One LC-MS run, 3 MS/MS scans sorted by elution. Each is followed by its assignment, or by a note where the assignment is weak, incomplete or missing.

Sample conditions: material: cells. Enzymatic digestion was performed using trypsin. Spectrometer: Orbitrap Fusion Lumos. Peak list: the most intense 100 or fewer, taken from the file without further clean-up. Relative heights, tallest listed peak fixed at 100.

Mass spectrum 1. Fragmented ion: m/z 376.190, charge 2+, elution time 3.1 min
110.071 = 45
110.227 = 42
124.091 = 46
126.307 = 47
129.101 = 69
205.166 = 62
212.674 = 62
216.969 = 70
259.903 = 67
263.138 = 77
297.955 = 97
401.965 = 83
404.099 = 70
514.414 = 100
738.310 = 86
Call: no reliable match

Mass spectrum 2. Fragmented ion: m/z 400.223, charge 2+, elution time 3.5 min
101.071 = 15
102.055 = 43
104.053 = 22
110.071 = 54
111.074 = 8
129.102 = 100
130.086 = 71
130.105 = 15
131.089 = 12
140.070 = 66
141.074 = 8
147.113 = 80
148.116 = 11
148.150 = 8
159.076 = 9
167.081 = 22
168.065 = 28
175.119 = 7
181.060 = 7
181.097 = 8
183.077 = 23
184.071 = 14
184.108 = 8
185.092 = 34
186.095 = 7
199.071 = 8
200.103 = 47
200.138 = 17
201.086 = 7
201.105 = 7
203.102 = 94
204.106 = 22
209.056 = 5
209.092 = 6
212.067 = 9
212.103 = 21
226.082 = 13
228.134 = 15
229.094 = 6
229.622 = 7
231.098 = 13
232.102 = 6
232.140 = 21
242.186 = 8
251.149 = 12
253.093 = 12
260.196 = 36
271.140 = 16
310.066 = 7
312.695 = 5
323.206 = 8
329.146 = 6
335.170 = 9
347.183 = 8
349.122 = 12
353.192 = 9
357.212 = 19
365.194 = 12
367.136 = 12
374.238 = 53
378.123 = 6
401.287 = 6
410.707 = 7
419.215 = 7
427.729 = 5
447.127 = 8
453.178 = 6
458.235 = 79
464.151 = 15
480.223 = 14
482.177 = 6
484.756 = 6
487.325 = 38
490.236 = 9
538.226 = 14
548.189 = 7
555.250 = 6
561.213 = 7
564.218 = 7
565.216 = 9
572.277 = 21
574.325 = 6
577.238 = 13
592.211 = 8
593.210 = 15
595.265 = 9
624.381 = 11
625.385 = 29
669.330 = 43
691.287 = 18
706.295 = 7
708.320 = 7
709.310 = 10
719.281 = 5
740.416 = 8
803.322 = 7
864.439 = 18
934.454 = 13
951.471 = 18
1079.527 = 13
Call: no confident match

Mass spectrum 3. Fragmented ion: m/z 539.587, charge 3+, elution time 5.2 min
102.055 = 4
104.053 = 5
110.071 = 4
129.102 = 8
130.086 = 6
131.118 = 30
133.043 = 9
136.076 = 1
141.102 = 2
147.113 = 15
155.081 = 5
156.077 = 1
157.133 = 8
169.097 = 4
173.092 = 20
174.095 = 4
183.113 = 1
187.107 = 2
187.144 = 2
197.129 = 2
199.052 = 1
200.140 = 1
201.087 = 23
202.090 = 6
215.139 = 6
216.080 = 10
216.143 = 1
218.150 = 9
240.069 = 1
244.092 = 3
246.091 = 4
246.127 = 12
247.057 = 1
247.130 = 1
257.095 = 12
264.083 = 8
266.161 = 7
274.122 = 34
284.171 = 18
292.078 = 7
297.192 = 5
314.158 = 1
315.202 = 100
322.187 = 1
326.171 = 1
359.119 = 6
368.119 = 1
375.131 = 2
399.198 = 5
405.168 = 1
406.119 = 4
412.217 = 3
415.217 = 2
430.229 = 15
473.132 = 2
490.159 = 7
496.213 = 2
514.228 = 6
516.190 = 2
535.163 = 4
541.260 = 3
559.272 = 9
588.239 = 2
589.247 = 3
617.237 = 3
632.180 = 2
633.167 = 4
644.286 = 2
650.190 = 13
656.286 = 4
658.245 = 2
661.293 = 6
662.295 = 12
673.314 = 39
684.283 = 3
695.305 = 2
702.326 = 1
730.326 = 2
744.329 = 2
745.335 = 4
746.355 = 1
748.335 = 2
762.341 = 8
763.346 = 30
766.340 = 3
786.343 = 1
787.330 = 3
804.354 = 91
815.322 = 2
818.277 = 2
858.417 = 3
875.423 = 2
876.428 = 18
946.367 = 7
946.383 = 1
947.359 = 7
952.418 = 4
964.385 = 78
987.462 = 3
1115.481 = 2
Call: unidentified